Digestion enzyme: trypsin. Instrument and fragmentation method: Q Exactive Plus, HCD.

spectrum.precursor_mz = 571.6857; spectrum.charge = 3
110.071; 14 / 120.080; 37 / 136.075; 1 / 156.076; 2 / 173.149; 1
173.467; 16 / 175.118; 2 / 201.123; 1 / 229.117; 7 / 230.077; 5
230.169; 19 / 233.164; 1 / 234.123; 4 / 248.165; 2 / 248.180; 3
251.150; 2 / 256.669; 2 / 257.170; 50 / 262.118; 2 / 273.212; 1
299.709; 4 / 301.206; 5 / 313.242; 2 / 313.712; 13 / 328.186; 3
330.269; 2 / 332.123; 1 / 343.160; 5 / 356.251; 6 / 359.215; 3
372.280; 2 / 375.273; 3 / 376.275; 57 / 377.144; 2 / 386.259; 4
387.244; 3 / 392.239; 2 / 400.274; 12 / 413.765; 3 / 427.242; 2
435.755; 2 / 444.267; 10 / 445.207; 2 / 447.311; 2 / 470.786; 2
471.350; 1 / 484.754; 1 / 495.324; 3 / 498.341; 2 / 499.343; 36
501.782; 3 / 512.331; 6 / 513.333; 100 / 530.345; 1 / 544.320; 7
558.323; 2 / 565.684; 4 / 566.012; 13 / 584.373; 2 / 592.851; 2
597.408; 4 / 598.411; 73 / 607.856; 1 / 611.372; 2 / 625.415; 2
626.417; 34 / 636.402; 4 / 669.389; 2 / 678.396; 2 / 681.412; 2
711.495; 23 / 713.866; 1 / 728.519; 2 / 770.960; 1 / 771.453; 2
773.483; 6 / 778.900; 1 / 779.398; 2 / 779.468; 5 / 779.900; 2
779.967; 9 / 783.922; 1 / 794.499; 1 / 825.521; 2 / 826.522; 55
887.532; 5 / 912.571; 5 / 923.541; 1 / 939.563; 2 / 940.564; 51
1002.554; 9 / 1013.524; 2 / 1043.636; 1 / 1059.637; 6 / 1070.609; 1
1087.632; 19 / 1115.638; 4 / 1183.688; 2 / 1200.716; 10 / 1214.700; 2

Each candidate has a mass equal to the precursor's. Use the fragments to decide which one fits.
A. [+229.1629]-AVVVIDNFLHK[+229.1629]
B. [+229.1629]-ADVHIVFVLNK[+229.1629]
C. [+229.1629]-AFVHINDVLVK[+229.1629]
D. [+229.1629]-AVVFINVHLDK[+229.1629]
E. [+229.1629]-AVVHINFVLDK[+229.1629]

A. b and y ions that find a matching peak: 25 for A, 3 for B, 3 for C, 7 for D and 8 for E.

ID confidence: confident, 99%
What each peak is: 110.07: imm. H, 120.08: imm. F, 201.12: int ID-CO, 229.12: int ID, 230.08: int DN, 230.17: intact tag, 234.12: int NF-CO, 251.15: int LH, 257.17: y2²⁺, 262.12: int NF, 273.21: a1, 301.21: b1, 313.71: y3²⁺, 328.19: int VID, 343.16: int IDN, 372.28: a2, 376.28: y1, 377.14: int DNF, 387.24: y4²⁺, 400.27: b2, 435.76: y5-NH3²⁺, 444.27: y5²⁺, 471.35: a3, 495.32: y2-H2O, 499.34: b3, 501.78: y6²⁺, 513.33: y2, 558.32: y7²⁺, 565.68: parent-H2O³⁺, 566.01: parent-NH3³⁺, 598.41: b4, 607.86: y8²⁺, 626.42: y3, 669.39: b10²⁺, 711.50: b5, 773.48: y4, 826.52: b6, 887.53: y5, 912.57: a7, 923.54: b7-NH3, 940.56: b7, 1002.55: y6, 1059.64: a8, 1070.61: b8-NH3, 1087.63: b8, 1115.64: y7, 1183.69: b9-NH3, 1200.72: b9, 1214.70: y8